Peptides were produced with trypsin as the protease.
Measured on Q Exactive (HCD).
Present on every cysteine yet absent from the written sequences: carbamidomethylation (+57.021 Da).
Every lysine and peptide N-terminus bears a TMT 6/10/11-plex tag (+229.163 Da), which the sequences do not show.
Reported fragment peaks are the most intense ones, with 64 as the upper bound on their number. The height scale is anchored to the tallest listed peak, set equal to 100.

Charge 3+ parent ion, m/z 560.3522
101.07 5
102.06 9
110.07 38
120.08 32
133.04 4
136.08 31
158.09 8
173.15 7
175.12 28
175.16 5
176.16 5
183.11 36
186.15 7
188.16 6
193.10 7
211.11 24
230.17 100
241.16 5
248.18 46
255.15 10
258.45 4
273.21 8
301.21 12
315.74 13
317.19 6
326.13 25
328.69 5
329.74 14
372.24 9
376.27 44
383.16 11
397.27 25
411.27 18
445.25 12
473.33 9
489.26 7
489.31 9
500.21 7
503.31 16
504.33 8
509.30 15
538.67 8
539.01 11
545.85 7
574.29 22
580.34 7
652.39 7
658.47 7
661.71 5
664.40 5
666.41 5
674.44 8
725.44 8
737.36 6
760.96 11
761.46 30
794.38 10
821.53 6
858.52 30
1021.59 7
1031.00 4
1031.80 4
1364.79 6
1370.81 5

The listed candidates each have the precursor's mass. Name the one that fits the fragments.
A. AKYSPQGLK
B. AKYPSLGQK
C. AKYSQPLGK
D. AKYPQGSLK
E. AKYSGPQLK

B.

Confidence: 0.99
Marked peaks: 230.17 [tag ion]; 376.27 [y1+]; 136.08 [imm(Y)]; 858.52 [y6+]; 761.46 [y5+]; 411.27 [b3++]; 503.31 [b5++]; 329.74 [b2++]; 301.21 [b1+]; 273.21 [a1+]; 674.44 [y4+]; 504.33 [y2+]; 658.47 [b2+]; 1021.59 [y7+]; 652.39 [b8++]; 821.53 [b3+]; 101.07 [imm(Q)]